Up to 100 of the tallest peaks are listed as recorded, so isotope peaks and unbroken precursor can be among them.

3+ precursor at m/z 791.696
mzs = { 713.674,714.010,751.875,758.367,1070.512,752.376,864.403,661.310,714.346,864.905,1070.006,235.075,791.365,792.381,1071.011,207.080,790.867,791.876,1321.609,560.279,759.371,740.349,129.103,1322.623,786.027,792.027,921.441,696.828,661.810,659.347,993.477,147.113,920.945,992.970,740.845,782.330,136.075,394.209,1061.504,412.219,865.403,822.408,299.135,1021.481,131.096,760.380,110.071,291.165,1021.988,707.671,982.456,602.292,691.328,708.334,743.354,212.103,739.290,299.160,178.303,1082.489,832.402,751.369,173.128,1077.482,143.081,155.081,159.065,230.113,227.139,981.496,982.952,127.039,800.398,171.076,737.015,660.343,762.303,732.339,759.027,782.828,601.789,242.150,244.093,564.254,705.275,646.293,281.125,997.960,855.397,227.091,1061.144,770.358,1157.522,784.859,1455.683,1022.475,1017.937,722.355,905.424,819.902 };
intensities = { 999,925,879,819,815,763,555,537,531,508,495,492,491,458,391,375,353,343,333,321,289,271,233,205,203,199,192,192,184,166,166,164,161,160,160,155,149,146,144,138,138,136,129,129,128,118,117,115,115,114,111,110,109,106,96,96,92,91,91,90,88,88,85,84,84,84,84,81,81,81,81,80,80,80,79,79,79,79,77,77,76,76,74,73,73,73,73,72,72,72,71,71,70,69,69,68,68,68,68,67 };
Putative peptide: M[+15.9949]SPGGSIFTSAPNQSHPPGSASDK (confidence 99%)
Modifications: oxidation on M1
Intensity explained: 58%
Backbone bonds with an ion: 12 of 23
From protein: Protein ESSENTIAL FOR POTEXVIRUS ACCUMULATION 1 (EXA1, Q9FMM3)
Position in protein: 262-285
Order not shown by the fragments: M1-S2, G5-S6, F8-T9, P12-Q14, S15-H16, P18-D23
Explained peaks: 713.674 = y22^3+; 714.010 = y22^3+ isotope; 758.367 = y8; 1070.512 = y22^2+ isotope; 864.403 = y17^2+; 661.310 = y7; 714.346 = y22^3+ 2nd isotope; 864.905 = y17^2+ isotope; 1070.006 = y22^2+; 235.075 = b2; 1071.011 = y22^2+ 2nd isotope; 207.080 = a2; 1321.609 = y13; 759.371 = y8 isotope; 740.349 = y15^2+; 129.103 = y1-H2O; 1322.623 = y13 isotope; 786.027 = prec-NH3^3+; 921.441 = y18^2+ isotope; 696.828 = y14^2+; 993.477 = y20^2+ isotope; 147.113 = y1; 920.945 = y18^2+; 992.970 = y20^2+; 740.845 = y15^2+ isotope; 1061.504 = y22-NH3^2+; 412.219 = internal PGGSI; 865.403 = y17^2+ 2nd isotope; 299.135 = internal SPGG; 1021.481 = y21^2+; 760.380 = y8 2nd isotope; 110.071 = immonium H; 1021.988 = y21^2+ isotope; 982.456 = y10; 212.103 = internal PGG; 171.076 = b2-CH4SO; 564.254 = internal PNQSH; 855.397 = y17-H2O^2+; 770.358 = prec-CH4SO^3+; 1022.475 = y21^2+ 2nd isotope

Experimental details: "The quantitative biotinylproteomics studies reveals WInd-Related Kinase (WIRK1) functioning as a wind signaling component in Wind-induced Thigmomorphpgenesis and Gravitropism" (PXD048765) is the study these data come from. Organism(s): Arabidopsis thaliana. The sample: material: aerial parts; treatment: wind 4 m/s for 5 min; genotype: MKK1-TurboID transgenic. These spectra were measured on Orbitrap Fusion Lumos.